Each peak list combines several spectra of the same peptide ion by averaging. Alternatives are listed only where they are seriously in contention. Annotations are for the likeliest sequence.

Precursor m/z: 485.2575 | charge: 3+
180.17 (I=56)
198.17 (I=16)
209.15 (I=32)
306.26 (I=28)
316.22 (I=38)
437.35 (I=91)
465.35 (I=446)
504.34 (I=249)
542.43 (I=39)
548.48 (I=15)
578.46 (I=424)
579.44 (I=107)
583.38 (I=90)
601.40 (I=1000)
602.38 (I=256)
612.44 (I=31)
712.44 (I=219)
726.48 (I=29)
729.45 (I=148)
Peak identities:
y3++	209.15
y4+	504.34
y5+	601.40
y6+	729.45
b4+	465.35
b5+	578.46
y6-NH3+	712.44
a4+	437.35
b10++ or y5-H2O+	583.38
b5+ isotope	579.44
y5+ isotope	602.38
Assignment: HTIILM(ox)QPSQNR
Certainty: confident
Molecular formula: C61H104N20O19S
Backbone bonds with an ion: 6 of 11
Order not shown by the fragments: H1-I4, Q10-R12

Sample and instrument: Source organism: Zea mays. Fragmentation used: HCD. MS2 resolution: low (0.5 m/z tolerance).